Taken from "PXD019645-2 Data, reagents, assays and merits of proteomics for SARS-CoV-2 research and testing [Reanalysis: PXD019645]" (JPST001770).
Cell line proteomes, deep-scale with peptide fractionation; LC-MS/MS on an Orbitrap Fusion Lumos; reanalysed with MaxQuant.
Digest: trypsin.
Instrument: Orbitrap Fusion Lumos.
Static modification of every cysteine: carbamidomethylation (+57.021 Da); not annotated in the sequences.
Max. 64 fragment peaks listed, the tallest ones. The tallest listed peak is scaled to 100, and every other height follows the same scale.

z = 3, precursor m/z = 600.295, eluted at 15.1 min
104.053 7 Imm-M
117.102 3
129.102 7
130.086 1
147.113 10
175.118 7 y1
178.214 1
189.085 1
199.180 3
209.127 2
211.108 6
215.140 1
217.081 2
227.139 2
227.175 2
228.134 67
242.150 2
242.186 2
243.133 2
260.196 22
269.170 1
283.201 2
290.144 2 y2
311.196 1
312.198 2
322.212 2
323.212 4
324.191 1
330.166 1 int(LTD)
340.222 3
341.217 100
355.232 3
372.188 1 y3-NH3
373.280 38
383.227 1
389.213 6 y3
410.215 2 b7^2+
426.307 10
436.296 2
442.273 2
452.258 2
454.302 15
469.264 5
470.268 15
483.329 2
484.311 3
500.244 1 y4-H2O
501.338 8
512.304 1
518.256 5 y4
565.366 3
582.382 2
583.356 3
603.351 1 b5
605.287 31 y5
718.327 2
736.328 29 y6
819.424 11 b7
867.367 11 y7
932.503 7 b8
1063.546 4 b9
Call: VKDFLTDLMMSEVDR
ID confidence: 99%
Bonds covered: 9 of 14
Observed mass: 1797.863 Da
Stretches of unproven order: V1-L5, T6-D7